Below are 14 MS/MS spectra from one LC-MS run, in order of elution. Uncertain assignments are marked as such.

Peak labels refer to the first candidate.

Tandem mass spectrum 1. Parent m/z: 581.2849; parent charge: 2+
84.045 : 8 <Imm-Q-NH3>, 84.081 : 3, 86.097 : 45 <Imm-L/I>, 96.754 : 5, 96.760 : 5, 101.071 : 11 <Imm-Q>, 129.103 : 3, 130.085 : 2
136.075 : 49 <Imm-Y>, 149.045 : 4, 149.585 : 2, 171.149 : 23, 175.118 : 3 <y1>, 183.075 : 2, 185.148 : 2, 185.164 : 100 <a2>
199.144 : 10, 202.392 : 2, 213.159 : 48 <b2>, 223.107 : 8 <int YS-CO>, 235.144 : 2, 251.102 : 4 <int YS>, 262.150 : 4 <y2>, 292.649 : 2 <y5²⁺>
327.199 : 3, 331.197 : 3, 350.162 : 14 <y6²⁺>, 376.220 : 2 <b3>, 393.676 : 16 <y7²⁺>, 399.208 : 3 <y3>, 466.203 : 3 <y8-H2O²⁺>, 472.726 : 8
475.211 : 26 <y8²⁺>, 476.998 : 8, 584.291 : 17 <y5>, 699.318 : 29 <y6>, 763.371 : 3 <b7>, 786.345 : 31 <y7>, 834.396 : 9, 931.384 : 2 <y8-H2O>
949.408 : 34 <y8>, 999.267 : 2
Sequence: LVYSN[Deamidated]GQHSR
Reliability: firm, 99%
Competing matches: nothing close
Formula: C49H76N16O17 | Intensity explained: 83% | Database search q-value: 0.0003 | Protein match: Cytosol aminopeptidase domain-containing protein (TRIADDRAFT_37059, B3RJ17)

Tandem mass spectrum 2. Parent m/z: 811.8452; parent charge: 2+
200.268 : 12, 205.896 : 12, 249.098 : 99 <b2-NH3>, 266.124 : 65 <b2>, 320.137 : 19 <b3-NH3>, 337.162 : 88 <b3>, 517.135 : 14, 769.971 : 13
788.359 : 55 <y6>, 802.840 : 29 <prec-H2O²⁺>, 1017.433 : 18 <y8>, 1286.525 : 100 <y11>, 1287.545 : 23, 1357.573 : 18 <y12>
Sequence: QHAPGDNN[Deamidated]GYEYTR
Reliability: good, 90%
Competing matches: nothing close
Formula: C68H95N21O26 | Intensity explained: 87% | Protein match: cystathionine gamma-lyase (TRIADDRAFT_36312, B3S3W7)

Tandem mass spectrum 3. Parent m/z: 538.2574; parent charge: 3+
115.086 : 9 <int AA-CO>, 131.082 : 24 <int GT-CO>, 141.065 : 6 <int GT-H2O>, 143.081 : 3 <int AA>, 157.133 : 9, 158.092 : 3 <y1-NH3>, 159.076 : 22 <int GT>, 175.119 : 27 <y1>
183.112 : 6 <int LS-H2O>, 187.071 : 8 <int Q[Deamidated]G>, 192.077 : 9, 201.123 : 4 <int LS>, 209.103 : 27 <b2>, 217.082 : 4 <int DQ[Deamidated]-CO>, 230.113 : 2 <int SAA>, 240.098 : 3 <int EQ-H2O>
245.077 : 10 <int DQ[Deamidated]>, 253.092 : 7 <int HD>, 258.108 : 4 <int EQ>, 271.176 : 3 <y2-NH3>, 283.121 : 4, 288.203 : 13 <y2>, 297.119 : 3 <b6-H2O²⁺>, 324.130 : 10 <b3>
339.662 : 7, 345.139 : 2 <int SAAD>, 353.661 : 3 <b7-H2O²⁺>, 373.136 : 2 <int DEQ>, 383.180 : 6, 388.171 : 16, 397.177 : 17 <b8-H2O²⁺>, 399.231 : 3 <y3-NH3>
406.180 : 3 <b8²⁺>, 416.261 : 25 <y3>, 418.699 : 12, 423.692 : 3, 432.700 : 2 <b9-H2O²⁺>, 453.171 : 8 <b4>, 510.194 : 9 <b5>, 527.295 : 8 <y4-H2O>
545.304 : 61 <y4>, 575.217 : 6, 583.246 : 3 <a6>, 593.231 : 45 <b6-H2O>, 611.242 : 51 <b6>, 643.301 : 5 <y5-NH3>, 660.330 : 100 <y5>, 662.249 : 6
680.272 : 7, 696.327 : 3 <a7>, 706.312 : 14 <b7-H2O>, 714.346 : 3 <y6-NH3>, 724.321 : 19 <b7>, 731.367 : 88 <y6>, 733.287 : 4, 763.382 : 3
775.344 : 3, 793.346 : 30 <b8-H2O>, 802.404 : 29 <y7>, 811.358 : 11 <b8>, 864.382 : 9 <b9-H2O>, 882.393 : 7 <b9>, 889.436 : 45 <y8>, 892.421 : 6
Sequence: AHDQ[Deamidated]GTLSAADEQLR
Reliability: firm, 99%
Competing matches: nothing close
Formula: C65H105N21O27 | Intensity explained: 89% | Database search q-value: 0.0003 | Protein match: Metallo-beta-lactamase domain-containing protein (TRIADDRAFT_37642, B3RTI2)

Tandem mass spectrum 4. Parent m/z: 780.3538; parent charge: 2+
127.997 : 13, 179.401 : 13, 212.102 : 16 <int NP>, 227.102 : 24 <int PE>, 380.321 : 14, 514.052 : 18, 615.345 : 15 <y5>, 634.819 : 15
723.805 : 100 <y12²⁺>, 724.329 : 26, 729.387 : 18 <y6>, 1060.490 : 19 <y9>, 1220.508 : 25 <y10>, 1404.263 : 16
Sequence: LPEC[Carbamidomethyl]TN[Deamidated]DNPIETR
Reliability: fair, 80%
Competing matches: nothing close

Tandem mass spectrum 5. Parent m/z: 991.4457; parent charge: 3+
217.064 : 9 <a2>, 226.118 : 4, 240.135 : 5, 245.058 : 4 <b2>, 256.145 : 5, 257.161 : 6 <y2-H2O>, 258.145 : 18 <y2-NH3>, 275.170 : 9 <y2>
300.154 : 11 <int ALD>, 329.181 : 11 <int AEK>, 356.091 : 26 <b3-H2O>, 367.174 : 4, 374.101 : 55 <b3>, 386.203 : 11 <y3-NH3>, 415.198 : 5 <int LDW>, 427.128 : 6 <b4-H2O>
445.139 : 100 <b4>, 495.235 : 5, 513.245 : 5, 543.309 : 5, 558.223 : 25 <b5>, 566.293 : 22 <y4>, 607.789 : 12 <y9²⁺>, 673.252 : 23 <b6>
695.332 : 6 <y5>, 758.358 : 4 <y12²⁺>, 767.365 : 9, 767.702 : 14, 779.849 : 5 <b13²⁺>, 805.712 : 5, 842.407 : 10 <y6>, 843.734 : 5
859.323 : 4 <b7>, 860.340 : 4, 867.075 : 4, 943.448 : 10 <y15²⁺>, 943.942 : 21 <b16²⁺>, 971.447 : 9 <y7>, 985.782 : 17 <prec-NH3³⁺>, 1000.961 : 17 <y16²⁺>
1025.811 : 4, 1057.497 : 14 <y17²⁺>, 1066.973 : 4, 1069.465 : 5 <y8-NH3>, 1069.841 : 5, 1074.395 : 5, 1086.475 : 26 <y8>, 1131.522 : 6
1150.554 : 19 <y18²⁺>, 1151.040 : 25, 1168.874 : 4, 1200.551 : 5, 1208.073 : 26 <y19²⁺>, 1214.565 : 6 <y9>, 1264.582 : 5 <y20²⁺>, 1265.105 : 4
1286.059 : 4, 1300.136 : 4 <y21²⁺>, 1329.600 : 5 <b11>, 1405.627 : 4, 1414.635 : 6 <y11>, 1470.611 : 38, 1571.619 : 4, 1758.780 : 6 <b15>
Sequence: C[Pyro-carbamidomethyl]TEALDWLDKNQTAEKDEFEYQQK
Reliability: fair, 75%
Competing matches: nothing close

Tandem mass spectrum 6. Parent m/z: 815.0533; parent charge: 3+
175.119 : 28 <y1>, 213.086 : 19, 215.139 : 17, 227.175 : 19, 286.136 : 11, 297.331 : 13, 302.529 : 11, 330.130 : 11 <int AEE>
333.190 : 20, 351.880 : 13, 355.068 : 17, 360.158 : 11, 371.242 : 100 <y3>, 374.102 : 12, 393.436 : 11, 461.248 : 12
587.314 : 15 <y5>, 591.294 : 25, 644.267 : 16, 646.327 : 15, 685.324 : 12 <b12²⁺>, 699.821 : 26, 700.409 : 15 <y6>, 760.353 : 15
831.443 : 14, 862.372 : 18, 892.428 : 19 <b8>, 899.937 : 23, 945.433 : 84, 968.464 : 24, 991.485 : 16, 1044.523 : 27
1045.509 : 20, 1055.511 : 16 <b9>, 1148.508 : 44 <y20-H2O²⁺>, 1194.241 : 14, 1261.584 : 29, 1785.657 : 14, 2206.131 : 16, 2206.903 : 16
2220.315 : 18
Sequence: KASAFNSWYENAEEDLTDPVR selected as M+1
Reliability: fair, 80%
Competing matches: nothing close

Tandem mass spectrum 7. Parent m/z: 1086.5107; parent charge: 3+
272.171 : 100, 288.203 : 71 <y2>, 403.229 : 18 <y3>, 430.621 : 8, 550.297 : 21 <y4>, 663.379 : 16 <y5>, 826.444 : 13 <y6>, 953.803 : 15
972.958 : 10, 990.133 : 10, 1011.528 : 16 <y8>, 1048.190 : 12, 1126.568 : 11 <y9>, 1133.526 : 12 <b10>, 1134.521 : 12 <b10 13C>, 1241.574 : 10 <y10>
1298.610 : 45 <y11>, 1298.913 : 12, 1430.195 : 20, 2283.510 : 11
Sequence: QAIGQQYNTEPIVDC[Carbamidomethyl]LQGDN[Deamidated]GQYLFDIR selected as M+1
Reliability: good, 90%
Competing matches: nothing close
Formula: C141H214N38O49S | Intensity explained: 55% | Protein match: Uncharacterized protein (TRIADDRAFT_63589, B3RK89)

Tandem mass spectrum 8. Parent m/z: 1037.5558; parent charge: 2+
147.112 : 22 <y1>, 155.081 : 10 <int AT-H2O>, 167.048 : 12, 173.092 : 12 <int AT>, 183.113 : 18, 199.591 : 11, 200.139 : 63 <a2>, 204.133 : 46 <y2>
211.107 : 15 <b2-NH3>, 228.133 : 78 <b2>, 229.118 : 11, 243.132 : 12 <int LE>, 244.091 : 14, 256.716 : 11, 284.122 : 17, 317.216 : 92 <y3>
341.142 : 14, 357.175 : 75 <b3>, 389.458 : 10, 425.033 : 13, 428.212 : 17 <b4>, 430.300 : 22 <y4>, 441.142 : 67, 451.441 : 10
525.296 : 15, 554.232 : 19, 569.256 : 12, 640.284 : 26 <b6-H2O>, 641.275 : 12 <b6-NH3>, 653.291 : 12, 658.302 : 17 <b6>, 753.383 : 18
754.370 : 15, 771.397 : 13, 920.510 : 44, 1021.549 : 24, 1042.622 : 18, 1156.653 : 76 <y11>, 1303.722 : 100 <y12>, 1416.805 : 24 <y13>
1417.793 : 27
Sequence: NLEATELFN[Deamidated]GIEQALILGK
Reliability: tentative, 55%
Competing matches: NLEATELFNGIEQ[Deamidated]ALILGK (tentative, 40%)
Protein match: Uncharacterized protein (TRIADDRAFT_59901, B3S6R7)

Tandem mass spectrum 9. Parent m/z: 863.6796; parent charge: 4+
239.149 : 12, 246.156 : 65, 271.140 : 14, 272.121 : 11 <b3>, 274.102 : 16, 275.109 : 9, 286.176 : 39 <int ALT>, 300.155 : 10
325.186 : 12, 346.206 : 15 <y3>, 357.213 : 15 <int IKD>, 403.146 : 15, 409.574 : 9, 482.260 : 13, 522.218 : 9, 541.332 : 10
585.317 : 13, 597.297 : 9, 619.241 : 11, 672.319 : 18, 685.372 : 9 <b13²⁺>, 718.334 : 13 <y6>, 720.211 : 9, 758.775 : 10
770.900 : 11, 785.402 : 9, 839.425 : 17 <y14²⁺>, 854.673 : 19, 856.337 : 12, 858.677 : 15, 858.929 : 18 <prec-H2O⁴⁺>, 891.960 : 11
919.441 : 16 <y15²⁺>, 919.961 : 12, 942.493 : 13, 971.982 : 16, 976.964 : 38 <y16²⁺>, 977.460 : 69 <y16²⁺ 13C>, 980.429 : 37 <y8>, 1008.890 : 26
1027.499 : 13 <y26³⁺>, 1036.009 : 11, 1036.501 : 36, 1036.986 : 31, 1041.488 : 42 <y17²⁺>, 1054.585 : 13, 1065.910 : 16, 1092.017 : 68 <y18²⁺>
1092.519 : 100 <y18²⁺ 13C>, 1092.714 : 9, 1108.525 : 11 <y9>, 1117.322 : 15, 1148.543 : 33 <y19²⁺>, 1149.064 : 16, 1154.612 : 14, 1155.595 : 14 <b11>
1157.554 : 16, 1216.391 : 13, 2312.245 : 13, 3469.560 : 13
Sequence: VN[Deamidated]GVIKDLDEALTEDC[Carbamidomethyl]TLELLKFDNEEAQK selected as M+1
Reliability: tentative, 50%
Competing matches: VNGVIKDLDEALTEDC[Carbamidomethyl]TLELLKFDNEEAQK selected as M+2 (tentative, 40%)
Protein match: threonine--tRNA ligase (TRIADDRAFT_50865, B3S7Z1)

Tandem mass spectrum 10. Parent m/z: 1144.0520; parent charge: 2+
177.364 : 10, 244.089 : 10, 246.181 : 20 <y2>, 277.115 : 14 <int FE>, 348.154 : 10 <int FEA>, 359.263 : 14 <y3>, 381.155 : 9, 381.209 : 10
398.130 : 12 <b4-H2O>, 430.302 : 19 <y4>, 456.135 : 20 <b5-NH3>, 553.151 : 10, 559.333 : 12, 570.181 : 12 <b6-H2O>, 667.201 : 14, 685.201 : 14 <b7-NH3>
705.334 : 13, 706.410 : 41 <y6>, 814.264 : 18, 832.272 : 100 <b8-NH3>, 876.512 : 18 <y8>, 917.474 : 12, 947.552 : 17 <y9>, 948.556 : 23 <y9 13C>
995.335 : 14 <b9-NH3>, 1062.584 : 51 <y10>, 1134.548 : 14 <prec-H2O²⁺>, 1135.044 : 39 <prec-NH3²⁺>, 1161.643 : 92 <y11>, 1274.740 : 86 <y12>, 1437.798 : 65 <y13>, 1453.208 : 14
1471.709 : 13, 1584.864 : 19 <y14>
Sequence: QGDDGDNFYIVDAGIFEAIVK selected as M+1
Reliability: firm, 99%
Competing matches: nothing close
Formula: C103H152N24O35 | Intensity explained: 83% | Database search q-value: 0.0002 | Protein match: Cyclic nucleotide-binding domain-containing protein (TRIADDRAFT_28339, B3S3K3)

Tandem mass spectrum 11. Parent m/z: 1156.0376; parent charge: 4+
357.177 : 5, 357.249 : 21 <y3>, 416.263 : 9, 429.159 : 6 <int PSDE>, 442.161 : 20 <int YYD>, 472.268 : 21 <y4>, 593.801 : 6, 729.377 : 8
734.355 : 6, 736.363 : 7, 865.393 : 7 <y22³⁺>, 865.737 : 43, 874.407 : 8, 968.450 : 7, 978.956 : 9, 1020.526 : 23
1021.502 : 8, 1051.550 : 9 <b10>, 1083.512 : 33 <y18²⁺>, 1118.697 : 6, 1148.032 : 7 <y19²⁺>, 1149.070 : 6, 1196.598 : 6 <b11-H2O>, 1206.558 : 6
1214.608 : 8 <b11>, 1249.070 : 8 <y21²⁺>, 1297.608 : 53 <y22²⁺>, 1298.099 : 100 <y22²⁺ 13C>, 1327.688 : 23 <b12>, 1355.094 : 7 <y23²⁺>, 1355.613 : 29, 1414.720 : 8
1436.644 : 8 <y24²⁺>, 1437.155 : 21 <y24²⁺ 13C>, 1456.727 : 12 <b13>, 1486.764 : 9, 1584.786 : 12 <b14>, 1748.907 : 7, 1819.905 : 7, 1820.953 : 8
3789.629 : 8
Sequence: ITVEEALAHSYLEQYYDPSDEPIAEEPFRFDTEFDDLPK selected as M+2
Reliability: good, 90%
Competing matches: nothing close
Formula: C210H300N46O72 | Intensity explained: 62% | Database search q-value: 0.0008 | Protein match: Mitogen-activated protein kinase (TRIADDRAFT_50661, B3S523)

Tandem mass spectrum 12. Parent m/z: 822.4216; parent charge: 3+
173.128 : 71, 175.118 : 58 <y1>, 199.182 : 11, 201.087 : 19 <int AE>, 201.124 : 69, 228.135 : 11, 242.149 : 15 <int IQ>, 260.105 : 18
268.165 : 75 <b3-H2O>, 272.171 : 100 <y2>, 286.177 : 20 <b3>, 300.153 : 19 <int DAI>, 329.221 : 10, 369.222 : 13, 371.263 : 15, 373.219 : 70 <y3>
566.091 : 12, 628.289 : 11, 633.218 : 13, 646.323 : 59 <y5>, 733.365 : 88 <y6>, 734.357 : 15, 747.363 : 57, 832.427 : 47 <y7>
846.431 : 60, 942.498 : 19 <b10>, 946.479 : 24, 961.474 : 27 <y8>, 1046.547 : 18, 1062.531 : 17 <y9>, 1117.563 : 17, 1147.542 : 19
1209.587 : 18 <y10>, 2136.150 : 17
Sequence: ATIIQATGDAIAEFTEVSC[Carbamidomethyl]LTPR selected as M+1
Reliability: firm, 99%
Competing matches: nothing close
Formula: C106H174N28O37S | Intensity explained: 58% | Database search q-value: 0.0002 | Protein match: FACT complex subunit SSRP1 (TRIADDRAFT_64155, B3S4B9)

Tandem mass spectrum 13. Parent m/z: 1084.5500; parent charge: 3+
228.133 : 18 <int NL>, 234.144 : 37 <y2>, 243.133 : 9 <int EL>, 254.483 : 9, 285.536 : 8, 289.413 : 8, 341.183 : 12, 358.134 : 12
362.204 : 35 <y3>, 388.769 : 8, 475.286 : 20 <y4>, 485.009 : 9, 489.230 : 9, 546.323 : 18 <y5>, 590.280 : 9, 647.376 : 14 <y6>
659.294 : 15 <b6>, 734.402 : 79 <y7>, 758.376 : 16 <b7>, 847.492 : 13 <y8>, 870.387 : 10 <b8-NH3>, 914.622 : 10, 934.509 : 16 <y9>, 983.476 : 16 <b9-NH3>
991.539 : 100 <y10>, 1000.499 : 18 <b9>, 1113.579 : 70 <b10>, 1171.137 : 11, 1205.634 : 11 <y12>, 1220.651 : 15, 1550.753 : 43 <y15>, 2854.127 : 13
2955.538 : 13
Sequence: SDTQNLVELLVSSSNITEDDVGSISTALQSK selected as M+1
Reliability: good, 90%
Competing matches: nothing close
Formula: C135H228N36O56 | Intensity explained: 79% | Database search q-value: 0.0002 | Protein match: Nuclear pore complex protein Nup205 (TRIADDRAFT_22433, B3RT35)

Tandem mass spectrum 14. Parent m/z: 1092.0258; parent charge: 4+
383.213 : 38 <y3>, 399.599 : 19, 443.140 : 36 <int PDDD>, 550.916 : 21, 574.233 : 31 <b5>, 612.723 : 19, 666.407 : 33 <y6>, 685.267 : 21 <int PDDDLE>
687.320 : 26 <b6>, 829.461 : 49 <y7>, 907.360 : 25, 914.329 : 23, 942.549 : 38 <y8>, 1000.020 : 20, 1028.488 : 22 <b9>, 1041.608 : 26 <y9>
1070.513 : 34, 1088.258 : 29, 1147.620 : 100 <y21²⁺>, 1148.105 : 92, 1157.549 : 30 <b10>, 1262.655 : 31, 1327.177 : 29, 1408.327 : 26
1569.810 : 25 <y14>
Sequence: QAQDMILDLEPDDDLEDNPAQSEVIEQAAEVLYGLIHAR selected as M+1
Reliability: tentative, 45%
Competing matches: QAQDMILDLEPDDDLEDNPAQSEVIEQ[Deamidated]AAEVLYGLIHAR (speculative, 20%); QAQDMILDLEPDDDLEDN[Deamidated]PAQSEVIEQAAEVLYGLIHAR (speculative, 15%); QAQDMILDLEPDDDLEDNPAQ[Deamidated]SEVIEQAAEVLYGLIHAR (speculative, 10%)
Protein match: Casein kinase II subunit beta (TRIADDRAFT_6279, B3RP36)

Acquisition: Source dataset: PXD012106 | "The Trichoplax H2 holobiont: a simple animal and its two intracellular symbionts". Biological source: Trichoplax sp. H2. Experimental condition: material: whole animals. Proteins were proteolysed with trypsin. Spectra were recorded on Q Exactive using HCD fragmentation.